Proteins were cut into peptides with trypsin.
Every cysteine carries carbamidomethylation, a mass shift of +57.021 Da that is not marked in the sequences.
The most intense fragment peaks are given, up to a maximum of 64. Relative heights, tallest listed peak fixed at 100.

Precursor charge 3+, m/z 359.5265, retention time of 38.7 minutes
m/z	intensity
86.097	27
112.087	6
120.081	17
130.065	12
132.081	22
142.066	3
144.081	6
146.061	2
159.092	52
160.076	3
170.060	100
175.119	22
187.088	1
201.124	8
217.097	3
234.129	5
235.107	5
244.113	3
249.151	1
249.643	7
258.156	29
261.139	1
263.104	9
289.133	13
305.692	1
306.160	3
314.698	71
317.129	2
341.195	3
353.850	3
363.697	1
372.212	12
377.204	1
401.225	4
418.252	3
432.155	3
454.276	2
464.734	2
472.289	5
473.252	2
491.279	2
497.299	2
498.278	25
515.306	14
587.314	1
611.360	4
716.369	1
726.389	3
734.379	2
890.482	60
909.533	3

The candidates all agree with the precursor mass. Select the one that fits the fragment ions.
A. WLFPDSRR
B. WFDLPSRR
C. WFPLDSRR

B: WFDLPSRR. Tally of matched b and y ions: 3 for A, 7 for B and 4 for C.

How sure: 0.99
Assigned peaks:
immonium L/I 86.097
immonium R-NH3 112.087
immonium F 120.081
immonium W 159.092
y1 175.119
int. FD-CO 235.107
y4-H2O^2 249.151
y4-NH3^2 249.643
y4^2 258.156
int. FD 263.104
y5-H2O^2 305.692
a2 306.160
y5^2 314.698
int. PSR 341.195
precursor-NH3^3 353.850
y6-NH3^2 363.697
y6^2 372.212
y3-NH3 401.225
y3 418.252
int. LPSR 454.276
y4-H2O 497.299
y4-NH3 498.278
y4 515.306
y5-NH3 611.360
y6-NH3 726.389
y7 890.482